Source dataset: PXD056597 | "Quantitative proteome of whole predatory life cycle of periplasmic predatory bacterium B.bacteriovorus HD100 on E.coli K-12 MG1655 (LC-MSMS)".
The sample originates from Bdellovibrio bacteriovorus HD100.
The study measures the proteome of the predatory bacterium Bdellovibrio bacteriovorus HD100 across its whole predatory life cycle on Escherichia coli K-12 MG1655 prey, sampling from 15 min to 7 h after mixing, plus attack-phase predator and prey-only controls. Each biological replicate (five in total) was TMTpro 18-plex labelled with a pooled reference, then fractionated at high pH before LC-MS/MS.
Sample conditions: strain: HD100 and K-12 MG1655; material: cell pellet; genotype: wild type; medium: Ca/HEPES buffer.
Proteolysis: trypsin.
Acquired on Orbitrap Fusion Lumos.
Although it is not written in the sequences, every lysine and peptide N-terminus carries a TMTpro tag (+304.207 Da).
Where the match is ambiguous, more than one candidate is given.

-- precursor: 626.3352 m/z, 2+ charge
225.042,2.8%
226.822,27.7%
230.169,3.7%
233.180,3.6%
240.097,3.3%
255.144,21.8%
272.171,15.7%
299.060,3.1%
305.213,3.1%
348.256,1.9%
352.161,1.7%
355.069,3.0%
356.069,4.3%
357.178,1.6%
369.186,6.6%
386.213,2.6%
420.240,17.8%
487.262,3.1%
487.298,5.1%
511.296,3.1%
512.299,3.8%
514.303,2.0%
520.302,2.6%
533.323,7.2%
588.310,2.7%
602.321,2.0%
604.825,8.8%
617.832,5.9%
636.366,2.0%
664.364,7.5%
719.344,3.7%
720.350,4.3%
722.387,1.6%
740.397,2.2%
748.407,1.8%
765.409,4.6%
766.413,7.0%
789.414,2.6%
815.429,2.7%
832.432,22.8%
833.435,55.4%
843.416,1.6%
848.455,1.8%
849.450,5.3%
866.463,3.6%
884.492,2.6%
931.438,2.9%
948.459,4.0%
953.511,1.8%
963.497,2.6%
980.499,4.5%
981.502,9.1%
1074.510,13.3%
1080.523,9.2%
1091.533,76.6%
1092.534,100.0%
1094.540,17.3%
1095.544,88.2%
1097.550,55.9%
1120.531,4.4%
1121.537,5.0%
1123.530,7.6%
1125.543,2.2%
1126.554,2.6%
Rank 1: DLMTTNPR
Estimated probability: 0.99
Close rivals: -
PTMs: only the fixed ones | Calculated mass: 1250.6614 Da | Error: -4.4 ppm | Cleavages seen: 6 of 7 | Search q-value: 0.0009 | Protein: Polysialic acid capsule expression protein (kpsF, Q6MPN9) | Position in protein: 268-275 | Protein's organism: Bdellovibrio bacteriovorus
Assignments: y_2-NH3+ at 255.144, y_2+ at 272.171, whole tag at 305.213, y_3-NH3+ at 369.186, y_3+ at 386.213, b_1+ at 420.240, y_4+ at 487.262, b_2+ at 533.323, y_5+ at 588.310, a_3+ at 636.366, b_3+ at 664.364, y_6+ at 719.344, b_4+ at 765.409, y_7+ at 832.432, b_5-H2O+ at 848.455, b_5+ at 866.463, b_6+ at 980.499